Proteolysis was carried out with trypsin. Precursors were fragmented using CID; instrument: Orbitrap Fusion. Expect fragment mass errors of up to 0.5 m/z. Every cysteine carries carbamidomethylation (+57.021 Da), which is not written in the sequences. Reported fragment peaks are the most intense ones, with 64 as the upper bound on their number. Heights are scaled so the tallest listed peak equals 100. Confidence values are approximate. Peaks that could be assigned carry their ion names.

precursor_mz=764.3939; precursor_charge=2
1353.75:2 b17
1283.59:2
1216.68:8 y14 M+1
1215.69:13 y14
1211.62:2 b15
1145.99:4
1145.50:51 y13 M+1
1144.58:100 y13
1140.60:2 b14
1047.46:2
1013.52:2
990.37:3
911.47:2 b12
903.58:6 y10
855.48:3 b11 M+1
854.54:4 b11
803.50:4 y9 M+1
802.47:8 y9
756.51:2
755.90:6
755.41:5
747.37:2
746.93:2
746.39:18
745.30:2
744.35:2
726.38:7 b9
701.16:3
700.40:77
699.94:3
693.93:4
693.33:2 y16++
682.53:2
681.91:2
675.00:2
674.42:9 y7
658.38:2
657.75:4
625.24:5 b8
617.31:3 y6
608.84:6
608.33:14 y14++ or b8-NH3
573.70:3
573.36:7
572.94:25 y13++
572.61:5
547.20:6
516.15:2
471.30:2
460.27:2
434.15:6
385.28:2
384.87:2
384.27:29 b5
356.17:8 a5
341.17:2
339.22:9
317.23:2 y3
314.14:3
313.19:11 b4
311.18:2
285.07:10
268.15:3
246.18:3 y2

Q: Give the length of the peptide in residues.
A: It has 18 residues.

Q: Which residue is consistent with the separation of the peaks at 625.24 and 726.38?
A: A residue mass of 101.05, that of threonine (T), matches the observed gap of 101.14.

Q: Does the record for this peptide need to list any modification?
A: No, nothing to report.

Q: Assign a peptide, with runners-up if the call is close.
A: AAAVAPGSTGAGTQAAAR, 99%

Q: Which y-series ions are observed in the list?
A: y2, y3, y6, y7, y9, y10, y13, y14 and y16.

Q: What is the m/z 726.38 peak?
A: The identity of the m/z 726.38 peak is b9: the first 9 residues (AAAVAPGST), charge 1+.

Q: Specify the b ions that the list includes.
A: b4, b5, b8, b9, b11, b12, b14, b15 and b17.

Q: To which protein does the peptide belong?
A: Regulator of microtubule dynamics protein 1 (AB1Y20_005479, A0AB34J655), residues 73 to 90.